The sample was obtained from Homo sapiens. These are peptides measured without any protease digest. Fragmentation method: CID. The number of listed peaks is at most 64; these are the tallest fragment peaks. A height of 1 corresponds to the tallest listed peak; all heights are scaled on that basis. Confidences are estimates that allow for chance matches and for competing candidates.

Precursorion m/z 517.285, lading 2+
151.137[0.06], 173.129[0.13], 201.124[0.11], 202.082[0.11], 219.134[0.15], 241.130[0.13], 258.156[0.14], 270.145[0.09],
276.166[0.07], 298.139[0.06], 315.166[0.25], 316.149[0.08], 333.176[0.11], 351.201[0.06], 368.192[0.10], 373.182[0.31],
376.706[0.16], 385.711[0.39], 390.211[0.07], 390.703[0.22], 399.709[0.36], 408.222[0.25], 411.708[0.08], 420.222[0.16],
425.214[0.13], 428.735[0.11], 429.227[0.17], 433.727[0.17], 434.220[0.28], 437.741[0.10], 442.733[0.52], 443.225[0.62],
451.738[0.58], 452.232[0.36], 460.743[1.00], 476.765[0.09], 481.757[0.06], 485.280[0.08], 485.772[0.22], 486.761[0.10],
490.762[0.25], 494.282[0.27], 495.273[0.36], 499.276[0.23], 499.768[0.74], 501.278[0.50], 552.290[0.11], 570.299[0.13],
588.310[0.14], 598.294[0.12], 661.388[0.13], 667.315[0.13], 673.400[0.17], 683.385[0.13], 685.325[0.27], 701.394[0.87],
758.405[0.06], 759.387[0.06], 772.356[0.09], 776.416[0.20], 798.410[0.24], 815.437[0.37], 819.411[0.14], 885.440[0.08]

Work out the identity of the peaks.
219.134 -> y2+, 333.176 -> y3+, 661.388 -> y6+, 776.416 -> y7+, 258.156 -> b2+, 373.182 -> b3+, 501.278 -> b4+, 588.310 -> b5+, 701.394 -> b6+, 351.201 -> b6++, 815.437 -> b7+, 408.222 -> b7++, 451.738 -> b8++, 201.124 -> y2-H2O+, 315.166 -> y3-H2O+, 316.149 -> y3-NH3+, 758.405 -> y7-H2O+, 759.387 -> y7-NH3+, 241.130 -> b2-NH3+, 570.299 -> b5-H2O+, 683.385 -> b6-H2O+, 798.410 -> b7-NH3+, 399.709 -> b7-NH3++, 885.440 -> b8-NH3+, 442.733 -> b8-H2O++, 443.225 -> b8-NH3++, 673.400 -> a6+, 202.082 -> internal-NS

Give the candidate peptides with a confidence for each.
TRDKSINSL (prob. 99%)

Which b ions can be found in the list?
b2, b3, b4, b5, b6, b7 and b8.